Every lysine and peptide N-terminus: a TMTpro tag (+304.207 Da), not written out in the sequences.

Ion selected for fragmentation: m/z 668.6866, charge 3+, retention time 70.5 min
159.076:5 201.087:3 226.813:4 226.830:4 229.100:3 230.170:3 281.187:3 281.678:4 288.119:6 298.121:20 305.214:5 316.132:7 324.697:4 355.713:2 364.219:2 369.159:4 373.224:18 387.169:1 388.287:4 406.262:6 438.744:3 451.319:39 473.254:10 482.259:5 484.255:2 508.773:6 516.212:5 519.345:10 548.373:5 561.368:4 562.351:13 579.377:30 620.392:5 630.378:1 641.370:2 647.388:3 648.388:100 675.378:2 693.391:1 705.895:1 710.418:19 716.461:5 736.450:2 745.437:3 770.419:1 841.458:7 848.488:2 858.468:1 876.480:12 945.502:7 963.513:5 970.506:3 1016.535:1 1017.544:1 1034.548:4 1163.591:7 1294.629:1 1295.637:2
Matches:
1) TLEPMSAEMMQK (very strong, 99%)
Modified residues: only the fixed ones; Chemical formula: C73[13C]14H148N16[15N]4O26S3; Error: -0.4 ppm; Explained intensity: 79%; From protein: Uncharacterized protein (Bd2456, Q6MKE2); Taxon: Bdellovibrio bacteriovorus; Residues whose order the peaks leave open: none
Marked peaks:
648.39,b_3
451.32,y_1
579.38,y_2
298.12,PMS-H2O internal
710.42,y_3
562.35,y_2-NH3
876.48,b_5
519.35,b_2
841.46,y_4
1163.59,b_8
316.13,PMS internal
945.50,b_6-H2O
406.26,b_1
288.12,SAE internal
963.51,b_6
159.08,SA internal
305.21,whole tag
620.39,a_3
516.21,PMSAE internal
281.68,y_2-NH3++
561.37,y_2-H2O
1034.55,b_7
201.09,AE internal
745.44,b_4
229.10,PM internal
970.51,y_5
848.49,a_5
355.71,y_3++
387.17,PMSA internal
693.39,y_3-NH3
630.38,b_3-H2O
1017.54,b_7-H2O isotope
1016.54,b_7-H2O
858.47,b_5-H2O
1294.63,b_9

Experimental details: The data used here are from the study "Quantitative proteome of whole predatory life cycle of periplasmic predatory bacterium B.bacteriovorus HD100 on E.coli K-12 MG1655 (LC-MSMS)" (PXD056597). organism=Bdellovibrio bacteriovorus HD100. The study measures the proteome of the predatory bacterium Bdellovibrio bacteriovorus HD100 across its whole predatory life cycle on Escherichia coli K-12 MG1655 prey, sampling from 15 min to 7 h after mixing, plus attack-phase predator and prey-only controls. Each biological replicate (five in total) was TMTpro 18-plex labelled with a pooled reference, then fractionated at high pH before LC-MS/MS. Cleavage enzyme: trypsin. Spectra from Orbitrap Fusion Lumos.